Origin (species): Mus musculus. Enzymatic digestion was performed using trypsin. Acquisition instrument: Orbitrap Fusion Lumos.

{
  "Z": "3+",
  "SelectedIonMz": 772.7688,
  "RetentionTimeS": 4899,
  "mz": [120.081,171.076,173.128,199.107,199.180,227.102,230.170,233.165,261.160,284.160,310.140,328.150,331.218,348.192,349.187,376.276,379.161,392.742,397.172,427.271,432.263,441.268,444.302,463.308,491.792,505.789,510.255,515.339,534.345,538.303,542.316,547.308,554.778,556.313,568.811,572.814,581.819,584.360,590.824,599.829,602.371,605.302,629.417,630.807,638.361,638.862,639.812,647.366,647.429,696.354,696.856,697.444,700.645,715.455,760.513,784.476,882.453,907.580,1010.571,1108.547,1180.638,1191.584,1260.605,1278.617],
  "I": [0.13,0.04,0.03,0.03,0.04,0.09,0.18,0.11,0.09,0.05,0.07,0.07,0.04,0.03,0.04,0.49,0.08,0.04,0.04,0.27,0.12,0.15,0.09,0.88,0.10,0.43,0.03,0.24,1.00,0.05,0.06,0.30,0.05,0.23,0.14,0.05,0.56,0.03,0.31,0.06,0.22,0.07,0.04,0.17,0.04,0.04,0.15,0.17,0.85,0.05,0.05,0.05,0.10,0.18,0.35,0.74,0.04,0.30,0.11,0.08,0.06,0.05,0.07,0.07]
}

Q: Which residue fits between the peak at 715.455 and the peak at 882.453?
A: The residue mass of serine (S) with phosphorylation is 166.998, which matches the gap of 166.998.

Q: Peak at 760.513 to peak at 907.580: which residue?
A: The residue mass of phenylalanine (F) is 147.068, which matches the gap of 147.067.

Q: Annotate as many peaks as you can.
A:
m/z 376.276: y1
m/z 463.308: y2
m/z 534.345: y3
m/z 647.429: y4
m/z 760.513: y5
m/z 907.580: y6
m/z 331.218: b1
m/z 444.302: b2
m/z 515.339: b3
m/z 602.371: b4
m/z 715.455: b5
m/z 882.453: b6
m/z 1108.547: b8
m/z 629.417: y4-H2O
m/z 584.360: b4-H2O
m/z 697.444: b5-H2O
m/z 784.476: b6-H3PO4
m/z 1010.571: b8-H3PO4
m/z 1191.584: b9-H2O
m/z 1278.617: b10-H2O
m/z 199.107: int. PE-CO
m/z 227.102: int. PE
m/z 233.165: int. LF-CO
m/z 261.160: int. LF
m/z 310.140: int. PET-H2O
m/z 328.150: int. PET
m/z 348.192: int. SLF
m/z 120.081: imm F
m/z 230.170: intact tag

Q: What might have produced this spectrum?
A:
1) [TMT6plex]-TLASLS[Phospho]PETSLFIIASK[TMT6plex]: 0.99